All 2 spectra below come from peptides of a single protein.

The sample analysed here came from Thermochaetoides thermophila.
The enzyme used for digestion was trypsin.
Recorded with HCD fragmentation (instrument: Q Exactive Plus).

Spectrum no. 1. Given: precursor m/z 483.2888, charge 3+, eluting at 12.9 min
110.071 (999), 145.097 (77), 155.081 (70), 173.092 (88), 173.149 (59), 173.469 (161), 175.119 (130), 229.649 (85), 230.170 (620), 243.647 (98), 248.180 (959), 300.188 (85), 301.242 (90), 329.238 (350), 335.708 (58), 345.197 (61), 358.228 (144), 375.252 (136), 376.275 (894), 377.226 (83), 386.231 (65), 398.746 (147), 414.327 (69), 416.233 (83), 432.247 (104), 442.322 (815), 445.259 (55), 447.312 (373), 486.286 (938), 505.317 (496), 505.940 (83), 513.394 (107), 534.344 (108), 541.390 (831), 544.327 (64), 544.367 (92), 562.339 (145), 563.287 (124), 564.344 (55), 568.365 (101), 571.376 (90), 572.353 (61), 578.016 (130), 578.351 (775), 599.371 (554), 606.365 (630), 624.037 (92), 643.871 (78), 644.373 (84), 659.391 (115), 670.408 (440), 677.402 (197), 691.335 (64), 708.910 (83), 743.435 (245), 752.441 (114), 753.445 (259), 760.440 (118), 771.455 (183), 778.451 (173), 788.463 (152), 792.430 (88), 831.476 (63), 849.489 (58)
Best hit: [TMT6plex]-QQLATATEK[TMT6plex]
Match confidence: confident
Peak identities: y1 = 376.275 | y2 = 505.317 | y3 = 606.365 | y4 = 677.402 | y5 = 778.451 | y6 = 849.489 | b1 = 358.228 | b2 = 486.286 | b3 = 599.371 | b4 = 670.408 | b5 = 771.455 | y4-18 = 659.391 | y5-18 = 760.440 | y6-18 = 831.476 | b5-18 = 753.445 | a3 = 571.376 | cleaved tag = 230.170

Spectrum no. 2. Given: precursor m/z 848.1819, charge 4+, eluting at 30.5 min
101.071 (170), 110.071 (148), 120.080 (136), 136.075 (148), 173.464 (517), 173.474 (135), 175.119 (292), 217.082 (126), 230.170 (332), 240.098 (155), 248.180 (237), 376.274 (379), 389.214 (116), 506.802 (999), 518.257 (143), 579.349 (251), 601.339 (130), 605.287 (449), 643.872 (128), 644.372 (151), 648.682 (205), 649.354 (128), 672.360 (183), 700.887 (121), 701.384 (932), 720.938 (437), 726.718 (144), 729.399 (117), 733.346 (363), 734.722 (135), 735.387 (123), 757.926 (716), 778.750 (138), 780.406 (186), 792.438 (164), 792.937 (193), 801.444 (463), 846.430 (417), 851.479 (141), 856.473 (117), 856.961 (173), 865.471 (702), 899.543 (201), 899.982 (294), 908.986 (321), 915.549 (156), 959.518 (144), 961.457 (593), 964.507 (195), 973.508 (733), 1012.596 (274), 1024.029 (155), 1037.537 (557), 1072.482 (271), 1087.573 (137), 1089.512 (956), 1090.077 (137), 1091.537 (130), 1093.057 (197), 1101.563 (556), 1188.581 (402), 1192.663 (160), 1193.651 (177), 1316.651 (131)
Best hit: [TMT6plex]-ELEQAK[TMT6plex]EDLSQSEQQVQDLQSEVDR
Match confidence: confident
Peak identities: y1 = 175.119 | y3 = 389.214 | y4 = 518.257 | y5 = 605.287 | y6 = 733.346 | y7 = 846.430 | y8 = 961.457 | y9 = 1089.512 | y10 = 1188.581 | y11 = 1316.651 | b3 = 601.339 | b4 = 729.399 | b6^2+ = 579.349 | b7^2+ = 643.872 | b8^2+ = 701.384 | b9^2+ = 757.926 | b10^2+ = 801.444 | b11^2+ = 865.471 | b12^2+ = 908.986 | b13^2+ = 973.508 | b14^2+ = 1037.537 | b15^2+ = 1101.563 | y9-17 = 1072.482 | b10-18^2+ = 792.438 | b11-18^2+ = 856.473 | b11-17^2+ = 856.961 | b12-18^2+ = 899.982 | b13-18^2+ = 964.507 | b15-17^2+ = 1093.057 | internal SE = 217.082 | imm. Q = 101.071 | cleaved tag = 230.170 | b7^2+ isotope = 644.372 | b10-18^2+ isotope = 792.937

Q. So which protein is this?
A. Protein MLP1 homolog (MLP1, G0SA56, Chaetomium thermophilum).